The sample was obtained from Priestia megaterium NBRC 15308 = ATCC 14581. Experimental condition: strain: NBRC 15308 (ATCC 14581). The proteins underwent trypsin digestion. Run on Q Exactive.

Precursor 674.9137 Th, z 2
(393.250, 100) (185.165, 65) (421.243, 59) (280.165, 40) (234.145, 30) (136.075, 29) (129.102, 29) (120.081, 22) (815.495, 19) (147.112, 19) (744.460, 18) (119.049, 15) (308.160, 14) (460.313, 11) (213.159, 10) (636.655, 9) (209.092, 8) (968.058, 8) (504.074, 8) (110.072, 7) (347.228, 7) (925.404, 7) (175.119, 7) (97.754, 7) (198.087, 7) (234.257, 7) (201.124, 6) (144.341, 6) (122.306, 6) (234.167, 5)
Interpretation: (pyro)-QPVILAGAGVLLSK
Conf.: confident, 99%
Modifications: cyclisation to pyroglutamate on the N-terminus; Formula: C63H109N15O17; Precursor error: +0.2 ppm; Matched intensity: 61%; Bonds covered: 9 of 13; Observed mass: 1347.813 Da
Assigned peaks:
ion	m/z
a4	393.250
b4	421.243
a3	280.165
y2	234.145
y1-H2O	129.102
y9	815.495
y1	147.112
y8	744.460
b3	308.160
y4	460.313
b2	209.092
y3	347.228